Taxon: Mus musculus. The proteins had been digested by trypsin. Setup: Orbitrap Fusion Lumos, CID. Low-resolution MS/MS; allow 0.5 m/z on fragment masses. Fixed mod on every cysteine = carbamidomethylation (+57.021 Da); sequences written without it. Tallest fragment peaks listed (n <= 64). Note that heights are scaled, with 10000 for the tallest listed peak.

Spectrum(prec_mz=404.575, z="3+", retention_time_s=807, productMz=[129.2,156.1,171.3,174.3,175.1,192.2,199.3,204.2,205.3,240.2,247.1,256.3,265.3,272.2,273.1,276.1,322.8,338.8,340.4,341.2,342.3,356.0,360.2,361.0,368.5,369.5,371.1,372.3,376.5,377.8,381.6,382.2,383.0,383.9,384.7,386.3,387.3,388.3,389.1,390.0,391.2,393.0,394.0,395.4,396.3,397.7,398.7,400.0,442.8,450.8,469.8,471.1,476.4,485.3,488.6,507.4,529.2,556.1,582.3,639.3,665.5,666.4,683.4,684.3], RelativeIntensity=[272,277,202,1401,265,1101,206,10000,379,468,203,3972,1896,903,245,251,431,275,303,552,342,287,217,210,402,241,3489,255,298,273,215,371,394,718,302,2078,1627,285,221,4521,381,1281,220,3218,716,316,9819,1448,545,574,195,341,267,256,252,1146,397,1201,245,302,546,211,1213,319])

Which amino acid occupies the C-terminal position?
Arginine, R.

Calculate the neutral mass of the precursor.
Evaluating 3 × (m/z − 1.00728) gives 1210.703 Da.

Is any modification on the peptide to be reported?
None.

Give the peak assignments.
272.2 [y(2) +PR]; 400.0 [y(3) +K]; 529.2 [y(4) +E]; 265.3 [y(4)^2+]; 507.4 [y(8)^2+]; 556.1 [y(9)^2+ +P]; 371.1 [y(9)^3+]; 683.4 [b(6)]; 398.7 [p-18^3+]; 684.3 [b(6) M+1]

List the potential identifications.
1) TPLKKDEKPR 0.99

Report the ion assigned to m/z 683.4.
The peak at m/z 683.4 belongs to b(6), i.e. the first 6 residues (TPLKKD), charge 1+.